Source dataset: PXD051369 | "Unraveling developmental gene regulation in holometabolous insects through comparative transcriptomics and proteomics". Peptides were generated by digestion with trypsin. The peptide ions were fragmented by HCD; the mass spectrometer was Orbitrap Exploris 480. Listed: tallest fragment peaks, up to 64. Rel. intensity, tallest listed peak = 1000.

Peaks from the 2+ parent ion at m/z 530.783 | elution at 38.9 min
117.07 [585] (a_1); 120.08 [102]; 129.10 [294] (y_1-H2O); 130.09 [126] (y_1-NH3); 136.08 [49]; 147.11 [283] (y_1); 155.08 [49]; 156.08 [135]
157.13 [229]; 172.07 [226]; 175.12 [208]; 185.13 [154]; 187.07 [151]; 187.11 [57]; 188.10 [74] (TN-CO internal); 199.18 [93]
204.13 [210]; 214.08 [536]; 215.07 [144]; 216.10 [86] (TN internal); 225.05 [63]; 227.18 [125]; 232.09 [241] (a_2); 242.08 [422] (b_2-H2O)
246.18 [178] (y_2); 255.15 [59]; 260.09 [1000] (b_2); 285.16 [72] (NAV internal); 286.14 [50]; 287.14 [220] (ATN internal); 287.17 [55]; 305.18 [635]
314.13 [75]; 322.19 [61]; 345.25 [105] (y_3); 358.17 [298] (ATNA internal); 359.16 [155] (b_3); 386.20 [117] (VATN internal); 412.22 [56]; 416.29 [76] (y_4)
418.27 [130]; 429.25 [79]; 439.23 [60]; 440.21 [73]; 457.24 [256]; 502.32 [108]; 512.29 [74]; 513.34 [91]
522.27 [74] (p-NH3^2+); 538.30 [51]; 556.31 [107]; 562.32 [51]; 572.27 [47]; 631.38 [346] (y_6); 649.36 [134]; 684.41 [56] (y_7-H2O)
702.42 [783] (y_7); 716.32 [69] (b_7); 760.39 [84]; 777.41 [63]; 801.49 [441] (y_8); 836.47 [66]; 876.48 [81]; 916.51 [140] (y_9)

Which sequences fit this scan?
(+57.02)-SDVATNAVVK
Confidence: good

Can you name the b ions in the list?
b2, b3 and b7.

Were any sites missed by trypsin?
No missed sites.